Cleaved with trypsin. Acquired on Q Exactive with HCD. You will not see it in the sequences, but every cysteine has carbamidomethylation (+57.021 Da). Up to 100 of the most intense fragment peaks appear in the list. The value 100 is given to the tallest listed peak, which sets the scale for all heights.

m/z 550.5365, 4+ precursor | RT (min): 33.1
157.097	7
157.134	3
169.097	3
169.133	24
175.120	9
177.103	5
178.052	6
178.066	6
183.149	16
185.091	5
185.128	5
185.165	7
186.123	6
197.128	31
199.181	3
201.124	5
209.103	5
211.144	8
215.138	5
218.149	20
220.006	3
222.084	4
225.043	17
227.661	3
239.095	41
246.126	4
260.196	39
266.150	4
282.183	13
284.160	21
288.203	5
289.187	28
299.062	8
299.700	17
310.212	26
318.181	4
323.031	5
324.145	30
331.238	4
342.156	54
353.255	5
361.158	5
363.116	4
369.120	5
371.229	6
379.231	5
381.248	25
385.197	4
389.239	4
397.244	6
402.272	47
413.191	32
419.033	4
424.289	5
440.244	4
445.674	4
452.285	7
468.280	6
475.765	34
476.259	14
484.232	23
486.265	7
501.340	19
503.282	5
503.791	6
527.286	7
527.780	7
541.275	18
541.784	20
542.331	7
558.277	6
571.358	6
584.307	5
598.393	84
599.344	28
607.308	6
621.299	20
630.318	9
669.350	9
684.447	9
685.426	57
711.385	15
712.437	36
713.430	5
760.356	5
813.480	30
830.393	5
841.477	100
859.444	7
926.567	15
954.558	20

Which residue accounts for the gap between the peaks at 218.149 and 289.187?
The spacing comes out at 71.038. That corresponds to alanine (A), residue mass 71.037.

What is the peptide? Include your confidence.
GFHAAGKPLAMCCISPVLAAK (confident)

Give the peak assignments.
y2 at 218.149, y3 at 289.187, y4 at 402.272, y5 at 501.340, y6 at 598.393, y6^2+ at 299.700, y7 at 685.426, b3 at 342.156, b4 at 413.191, b5 at 484.232, b7 at 669.350, b9^2+ at 440.244, b10^2+ at 475.765, b12^2+ at 621.299, y2-17 at 201.124, b3-18 at 324.145, a2 at 177.103, a4 at 385.197, int SPV-18 at 266.150, int PLA at 282.183, int SPV at 284.160, int PVL at 310.212, int AMC at 363.116, int PVLA at 381.248, int ISPV at 397.244, int PVLAA at 452.285
Further peaks fit a co-eluting peptide: RDTLLLELK (2+, m/z 550.84): y2 at 260.196, y3 at 389.239, b4 at 486.265, b6 at 712.437, b7 at 841.477, b8 at 954.558